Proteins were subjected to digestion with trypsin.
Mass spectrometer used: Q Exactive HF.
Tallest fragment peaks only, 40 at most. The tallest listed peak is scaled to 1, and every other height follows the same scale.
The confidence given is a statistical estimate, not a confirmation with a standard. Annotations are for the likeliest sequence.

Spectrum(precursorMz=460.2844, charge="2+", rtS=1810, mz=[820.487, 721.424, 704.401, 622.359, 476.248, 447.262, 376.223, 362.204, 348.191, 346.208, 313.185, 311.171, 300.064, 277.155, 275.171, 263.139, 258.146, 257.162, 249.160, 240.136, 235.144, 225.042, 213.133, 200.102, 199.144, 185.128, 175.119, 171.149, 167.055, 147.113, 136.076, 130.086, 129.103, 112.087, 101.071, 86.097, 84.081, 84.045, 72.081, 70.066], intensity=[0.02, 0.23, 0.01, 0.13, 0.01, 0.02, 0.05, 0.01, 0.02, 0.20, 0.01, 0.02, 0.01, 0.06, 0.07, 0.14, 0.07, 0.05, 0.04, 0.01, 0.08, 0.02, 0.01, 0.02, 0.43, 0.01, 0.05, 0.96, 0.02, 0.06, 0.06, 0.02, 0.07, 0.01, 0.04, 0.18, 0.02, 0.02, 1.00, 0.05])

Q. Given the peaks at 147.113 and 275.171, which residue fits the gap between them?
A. It works out to 128.058, which fits glutamine (Q) (residue mass 128.059).

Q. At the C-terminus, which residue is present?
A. Lysine, i.e. K.

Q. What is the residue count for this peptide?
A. It has 8 residues.

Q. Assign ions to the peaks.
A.
147.11,y_1 +K
275.17,y_2 +Q
346.21,y_3 +A
622.36,y_5 +YI
721.42,y_6 +V
820.49,y_7 +V
199.14,b_2 +VV
129.10,y_1-18
130.09,y_1-17
257.16,y_2-18
258.15,y_2-17
704.40,y_6-17
171.15,a_2
185.13,IA internal
200.10,AQ internal
235.14,VY-28 internal
249.16,YI-28 internal
263.14,VY internal
277.16,YI internal
313.19,IAQ internal
348.19,YIA internal
362.20,VVY internal
376.22,VYI internal
447.26,VYIA internal
476.25,YIAQ internal
72.08,Imm-V
84.05,Imm-Q-17
84.08,Imm-K-17
86.10,Imm-L/I
101.07,Imm-Q
136.08,Imm-Y

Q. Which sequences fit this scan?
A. VVVYIAQK (confidence 0.99)

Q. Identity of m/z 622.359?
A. m/z 622.359 is due to y_5, that is, the last 5 residues (YIAQK), charge 1+.

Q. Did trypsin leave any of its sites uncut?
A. None present.

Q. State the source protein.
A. DNA-directed RNA polymerase subunit beta (rpoB, A0A2T7WJE0, Microbacterium testaceum), residues 860 to 867 (not unique: other genes encoding it, 2).